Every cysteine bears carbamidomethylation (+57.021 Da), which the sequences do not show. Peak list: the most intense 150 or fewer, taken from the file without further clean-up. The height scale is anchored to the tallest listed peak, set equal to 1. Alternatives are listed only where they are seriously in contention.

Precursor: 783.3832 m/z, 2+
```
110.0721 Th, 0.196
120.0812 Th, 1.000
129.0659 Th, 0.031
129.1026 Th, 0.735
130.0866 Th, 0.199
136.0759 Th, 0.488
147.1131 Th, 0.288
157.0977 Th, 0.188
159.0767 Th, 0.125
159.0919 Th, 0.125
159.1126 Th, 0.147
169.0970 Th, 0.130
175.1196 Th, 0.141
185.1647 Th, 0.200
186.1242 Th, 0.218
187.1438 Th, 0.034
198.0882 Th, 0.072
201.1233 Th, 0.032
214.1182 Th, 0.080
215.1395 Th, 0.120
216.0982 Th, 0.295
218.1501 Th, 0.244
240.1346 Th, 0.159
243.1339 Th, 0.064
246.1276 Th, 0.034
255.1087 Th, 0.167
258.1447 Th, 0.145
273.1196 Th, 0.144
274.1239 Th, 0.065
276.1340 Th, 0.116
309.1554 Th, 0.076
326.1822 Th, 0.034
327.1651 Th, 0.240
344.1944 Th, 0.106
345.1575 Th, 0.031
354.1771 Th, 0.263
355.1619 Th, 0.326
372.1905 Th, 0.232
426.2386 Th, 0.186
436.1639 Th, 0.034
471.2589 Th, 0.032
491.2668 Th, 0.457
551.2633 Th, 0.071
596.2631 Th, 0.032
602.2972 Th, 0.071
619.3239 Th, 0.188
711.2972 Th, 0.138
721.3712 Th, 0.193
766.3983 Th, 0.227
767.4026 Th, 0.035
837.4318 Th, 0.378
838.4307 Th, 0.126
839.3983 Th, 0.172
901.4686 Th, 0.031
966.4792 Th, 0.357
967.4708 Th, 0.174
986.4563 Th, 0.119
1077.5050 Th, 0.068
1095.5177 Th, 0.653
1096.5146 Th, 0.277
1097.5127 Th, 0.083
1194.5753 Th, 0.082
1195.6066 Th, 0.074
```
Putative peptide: VGTNVEEAFQCIAK
Estimated confidence: 99%
Elemental formula: C67H108N18O23S | Calculated mass: 1564.7555 Da | Precursor error: -2.4 ppm | Cleavages seen: 11 of 13 | Taxon: Arabidopsis thaliana | Measured neutral mass: 1564.752 Da
Labelled peaks: Imm-F = 120.08, a2 = 129.10, y1-NH3 = 130.09, y1 = 147.11, b2 = 157.10, internal GT = 159.08, internal NV-CO = 186.12, internal TN-H2O = 198.09, y2-NH3 = 201.12, internal NV = 214.12, internal TN = 216.10, y2 = 218.15, b3-H2O = 240.13, internal CI-CO = 246.13, internal GTN-H2O = 255.11, b3 = 258.14, internal GTN = 273.12, internal CI = 274.12, internal FQ = 276.13, a4 = 344.19, internal CIA = 345.16, b4-H2O = 354.18, b4-NH3 = 355.16, b4 = 372.19, internal FQC = 436.16, b5 = 471.26, y4 = 491.27, y5-NH3 = 602.30, y5 = 619.32, y6 = 766.40, y6+i = 767.40, y7 = 837.43, y7+i = 838.43, y8 = 966.48, y9-H2O = 1077.51, y9 = 1095.52, y9+i = 1096.51, y9+2i = 1097.51, y10 = 1194.58

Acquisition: Sample species: Arabidopsis thaliana. Cleavage enzyme: trypsin. Which instrument? Q Exactive.